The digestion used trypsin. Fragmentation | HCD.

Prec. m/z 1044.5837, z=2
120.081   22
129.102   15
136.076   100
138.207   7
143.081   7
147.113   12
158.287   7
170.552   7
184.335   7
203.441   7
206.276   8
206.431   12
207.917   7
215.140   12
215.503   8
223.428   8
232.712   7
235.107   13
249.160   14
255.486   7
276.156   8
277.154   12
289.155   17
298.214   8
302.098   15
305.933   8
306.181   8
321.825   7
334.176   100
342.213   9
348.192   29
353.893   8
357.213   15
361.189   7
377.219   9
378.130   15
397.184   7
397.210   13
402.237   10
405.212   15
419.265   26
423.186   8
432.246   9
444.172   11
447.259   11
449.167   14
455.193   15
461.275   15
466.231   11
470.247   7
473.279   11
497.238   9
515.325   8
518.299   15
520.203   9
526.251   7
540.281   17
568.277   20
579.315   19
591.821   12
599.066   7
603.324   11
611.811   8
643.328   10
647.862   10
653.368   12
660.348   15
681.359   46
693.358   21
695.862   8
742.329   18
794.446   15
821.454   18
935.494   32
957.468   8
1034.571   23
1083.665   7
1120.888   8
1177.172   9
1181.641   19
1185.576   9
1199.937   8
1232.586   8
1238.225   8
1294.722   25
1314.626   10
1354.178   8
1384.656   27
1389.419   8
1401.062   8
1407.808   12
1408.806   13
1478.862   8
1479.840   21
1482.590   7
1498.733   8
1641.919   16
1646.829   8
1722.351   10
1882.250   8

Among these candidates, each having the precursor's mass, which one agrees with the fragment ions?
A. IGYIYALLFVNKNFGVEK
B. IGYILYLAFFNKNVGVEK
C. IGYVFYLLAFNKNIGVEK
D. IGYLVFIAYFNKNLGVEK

Candidate A.

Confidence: 99%
Peak assignments: 334.176 = b3+, 136.076 = imm Y, 681.359 = b6+, 935.494 = y8+, 348.192 = IYA internal, 419.265 = a4+, 1294.722 = y11+, 1034.571 = y9+, 120.081 = imm F, 693.358 = y6+, 579.315 = y5+, 1181.641 = y10+, 821.454 = y7+, 1641.919 = y14+, 461.275 = IYAL internal, 357.213 = y3-H2O+, 794.446 = b7+, 129.102 = y1-H2O+, 1408.806 = y12+ isotope, 1407.808 = y12+, 147.113 = y1+, 653.368 = a6+, 447.259 = b4+, 647.862 = y11++, 342.213 = VNK internal, 497.238 = GYIY internal, 432.246 = y4+, 298.214 = ALL internal, 1478.862 = y13+, 276.156 = y2+, 306.181 = a3+, 361.189 = FVN internal